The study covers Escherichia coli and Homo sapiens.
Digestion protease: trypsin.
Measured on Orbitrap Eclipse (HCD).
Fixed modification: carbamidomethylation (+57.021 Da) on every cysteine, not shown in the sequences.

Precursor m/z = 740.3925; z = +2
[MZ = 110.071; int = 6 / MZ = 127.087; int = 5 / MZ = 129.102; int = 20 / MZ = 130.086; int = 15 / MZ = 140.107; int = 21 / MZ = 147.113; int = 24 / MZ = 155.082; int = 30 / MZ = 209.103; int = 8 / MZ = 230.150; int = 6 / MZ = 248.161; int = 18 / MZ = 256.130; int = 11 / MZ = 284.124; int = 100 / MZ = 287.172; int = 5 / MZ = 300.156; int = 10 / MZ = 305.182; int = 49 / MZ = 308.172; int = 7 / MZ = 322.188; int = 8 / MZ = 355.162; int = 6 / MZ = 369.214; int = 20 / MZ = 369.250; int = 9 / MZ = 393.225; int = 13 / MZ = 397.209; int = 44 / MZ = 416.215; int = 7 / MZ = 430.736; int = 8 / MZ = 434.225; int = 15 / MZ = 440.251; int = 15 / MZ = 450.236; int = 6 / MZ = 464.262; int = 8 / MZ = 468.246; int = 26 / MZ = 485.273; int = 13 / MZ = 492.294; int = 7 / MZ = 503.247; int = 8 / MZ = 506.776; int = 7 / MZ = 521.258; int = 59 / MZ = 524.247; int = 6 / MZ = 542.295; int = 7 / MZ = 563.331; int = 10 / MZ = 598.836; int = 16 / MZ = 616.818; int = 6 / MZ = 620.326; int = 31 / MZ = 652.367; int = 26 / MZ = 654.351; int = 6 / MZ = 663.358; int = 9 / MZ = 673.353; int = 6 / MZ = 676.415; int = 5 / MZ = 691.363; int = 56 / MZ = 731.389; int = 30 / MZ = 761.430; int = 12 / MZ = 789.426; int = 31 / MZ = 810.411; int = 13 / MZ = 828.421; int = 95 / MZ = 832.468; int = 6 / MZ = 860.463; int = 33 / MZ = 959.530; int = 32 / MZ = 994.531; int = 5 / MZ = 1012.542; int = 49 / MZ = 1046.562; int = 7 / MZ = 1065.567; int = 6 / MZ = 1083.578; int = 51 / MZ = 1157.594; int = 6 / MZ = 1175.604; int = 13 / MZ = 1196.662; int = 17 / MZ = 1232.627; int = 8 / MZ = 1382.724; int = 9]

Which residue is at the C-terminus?
Lysine, i.e. K.

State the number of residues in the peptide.
Number of residues: 14.

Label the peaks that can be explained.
[(147.113, "y1 +K"), (248.161, "y2 +T"), (305.182, "y3 +G"), (434.225, "y4 +E"), (521.258, "y5 +S"), (620.326, "y6 +V"), (691.363, "y7 +A"), (828.421, "y8 +H"), (1012.542, "y9 +K[Propionyl]"), (506.776, "y9++"), (1083.578, "y10 +A"), (542.295, "y10++"), (1196.662, "y11 +L"), (598.836, "y11++"), (663.358, "y12++ +E"), (1382.724, "y13 +G"), (155.082, "b2 +PG"), (284.124, "b3 +E"), (397.209, "b4 +L"), (468.246, "b5 +A"), (652.367, "b6 +K[Propionyl]"), (789.426, "b7 +H"), (860.463, "b8 +A"), (430.736, "b8++"), (959.530, "b9 +V"), (1046.562, "b10 +S"), (1175.604, "b11 +E"), (1232.627, "b12 +G"), (616.818, "b12++"), (129.102, "y1-H2O"), (130.086, "y1-NH3"), (230.150, "y2-H2O"), (287.172, "y3-H2O"), (416.215, "y4-H2O"), (503.247, "y5-H2O"), (673.353, "y7-H2O"), (810.411, "y8-H2O"), (994.531, "y9-H2O"), (1065.567, "y10-H2O"), (654.351, "y12-H2O++"), (450.236, "b5-H2O"), (1157.594, "b11-H2O"), (127.087, "a2"), (256.130, "a3"), (369.214, "a4"), (440.251, "a5"), (761.430, "a7"), (832.468, "a8"), (731.389, "p-H2O++"), (209.103, "internal HA"), (300.156, "internal GEL"), (308.172, "internal HAV"), (322.188, "internal K[Propionyl]H"), (369.250, "internal LAK[Propionyl]"), (393.225, "internal AK[Propionyl]H"), (464.262, "internal AK[Propionyl]HA"), (492.294, "internal K[Propionyl]HAV"), (110.071, "immonium H")]

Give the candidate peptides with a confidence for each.
PGELAK[Propionyl]HAVSEGTK
Chance of being right: 90%
Close rivals: none close

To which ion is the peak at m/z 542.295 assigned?
The identity of the m/z 542.295 peak is y10++: the last 10 residues (AKHAVSEGTK), charge 2+.